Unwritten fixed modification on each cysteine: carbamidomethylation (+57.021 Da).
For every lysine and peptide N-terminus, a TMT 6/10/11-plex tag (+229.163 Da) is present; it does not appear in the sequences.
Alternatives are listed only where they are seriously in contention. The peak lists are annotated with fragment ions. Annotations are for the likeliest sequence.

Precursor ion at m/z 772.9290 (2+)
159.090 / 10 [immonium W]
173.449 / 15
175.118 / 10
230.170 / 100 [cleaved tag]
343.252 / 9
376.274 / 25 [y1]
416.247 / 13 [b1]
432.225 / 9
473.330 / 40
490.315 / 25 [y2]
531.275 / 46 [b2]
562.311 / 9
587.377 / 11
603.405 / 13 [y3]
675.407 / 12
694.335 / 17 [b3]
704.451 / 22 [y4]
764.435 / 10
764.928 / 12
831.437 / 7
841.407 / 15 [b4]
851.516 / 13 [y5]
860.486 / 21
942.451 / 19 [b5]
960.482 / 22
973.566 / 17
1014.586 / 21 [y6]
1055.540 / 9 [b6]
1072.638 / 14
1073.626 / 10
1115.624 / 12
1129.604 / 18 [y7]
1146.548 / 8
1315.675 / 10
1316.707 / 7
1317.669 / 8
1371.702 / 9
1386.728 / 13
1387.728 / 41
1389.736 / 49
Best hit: WDYFTINK
Chance of being right: 99%
Other candidates: -
Molecular formula: C69[13C]8H111N13[15N]2O18; Intensity explained: 49%; Bond coverage: 7 of 7; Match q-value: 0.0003; Precursor neutral mass: 1543.843 Da; Residues the ladder does not order: none

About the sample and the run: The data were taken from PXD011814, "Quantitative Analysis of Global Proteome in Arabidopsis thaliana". The sample material stems from Arabidopsis thaliana. Experimental condition: material: seedling. Proteins were cut into peptides with trypsin. How were the spectra acquired? On Q Exactive, using HCD.